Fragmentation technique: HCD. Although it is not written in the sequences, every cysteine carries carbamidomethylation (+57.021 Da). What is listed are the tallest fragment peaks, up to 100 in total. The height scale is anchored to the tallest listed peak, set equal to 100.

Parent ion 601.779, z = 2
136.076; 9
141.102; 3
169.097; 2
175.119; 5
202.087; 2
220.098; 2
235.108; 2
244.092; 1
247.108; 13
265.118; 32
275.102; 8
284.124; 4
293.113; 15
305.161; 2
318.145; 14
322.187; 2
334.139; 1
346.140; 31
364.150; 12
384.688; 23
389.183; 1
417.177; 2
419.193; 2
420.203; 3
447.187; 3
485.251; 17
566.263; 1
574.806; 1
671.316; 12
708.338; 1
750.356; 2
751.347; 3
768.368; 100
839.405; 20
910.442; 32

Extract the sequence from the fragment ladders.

Converting the precursor at m/z 601.779 (2+) to neutral mass gives 1201.543 Da.

y ladder (C-terminus first), start = water + proton (19.018):
y1 175.119: +156.101 = R
y2 322.187: +147.068 = F
y3 485.251: +163.064 = Y
y? 671.316: +186.065 = maybe W, or A + D, or E + G; order not shown
y? 768.368: +97.052 = P
y? 839.405: +71.037 = A
y? 910.442: +71.037 = A
Gap from the last y ion to MH+: 292.11 = maybe E + Y; order not shown

Reading from the N-terminal end, the b series starts at a proton (1.007):
b2 293.113: +292.106 = maybe E + Y; order not shown
b3 364.150: +71.037 = A

What the steps support is <292.106>AAP<186.065>YFR; they leave the rest open.

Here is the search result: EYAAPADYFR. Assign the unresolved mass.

- EY: calculated 292.106, observed 292.106
- AD: calculated 186.064, observed 186.065
Calculated mass 1201.540 Da; observed 1201.543 Da.

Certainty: 0.99
Peak identities: 175.119 [y1], 322.187 [y2], 485.251 [y3], 671.316 [y5], 768.368 [y6], 384.688 [y6^2+], 839.405 [y7], 420.203 [y7^2+], 910.442 [y8], 293.113 [b2], 364.150 [b3], 305.161 [y2-NH3], 750.356 [y6-H2O], 751.347 [y6-NH3], 275.102 [b2-H2O], 346.140 [b3-H2O], 417.177 [b4-H2O], 265.118 [a2], 141.102 [AP-CO internal], 169.097 [AP internal], 235.108 [YA internal], 284.124 [PAD internal], 447.187 [PADY internal], 136.076 [Imm-Y]